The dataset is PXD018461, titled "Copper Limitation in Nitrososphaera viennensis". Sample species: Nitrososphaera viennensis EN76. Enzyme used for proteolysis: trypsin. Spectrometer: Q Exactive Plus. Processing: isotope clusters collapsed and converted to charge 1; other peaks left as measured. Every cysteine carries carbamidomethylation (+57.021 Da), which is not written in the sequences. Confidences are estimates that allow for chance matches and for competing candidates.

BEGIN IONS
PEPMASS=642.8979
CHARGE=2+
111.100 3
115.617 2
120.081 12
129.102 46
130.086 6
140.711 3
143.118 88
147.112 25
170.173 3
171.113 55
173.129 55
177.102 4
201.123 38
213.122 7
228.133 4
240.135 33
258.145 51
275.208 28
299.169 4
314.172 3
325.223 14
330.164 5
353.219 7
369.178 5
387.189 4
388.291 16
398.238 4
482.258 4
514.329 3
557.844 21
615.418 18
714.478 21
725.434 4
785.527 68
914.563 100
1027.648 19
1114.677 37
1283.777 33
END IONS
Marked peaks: 129.102 y_1-H2O, 130.086 y_1-NH3, 143.118 a_2, 147.112 y_1, 171.113 b_2, 173.129 int LS-CO, 201.123 int LS, 228.133 int VQ, 240.135 b_3-H2O, 258.145 b_3, 275.208 y_2, 299.169 int AVQ, 314.172 int LEA, 330.164 int SLE, 353.219 b_4-H2O, 388.291 y_3, 398.238 int AVQV, 482.258 b_5-H2O, 514.329 y_9++, 557.844 y_10++, 615.418 y_5, 785.527 y_7, 914.563 y_8, 1027.648 y_9, 1114.677 y_10
ID: GLSLEAVQVLKK
Confidence: confident, 99%
Close rivals: none in contention
Precursor mass error: -0.0 ppm; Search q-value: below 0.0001; Source protein: Putative diphthine synthase (NVIE_002640, A0A060HGJ4); Measured neutral mass: 1283.781 Da; Residues whose order the peaks leave open: G1-L2, A6-V7, Q8-V9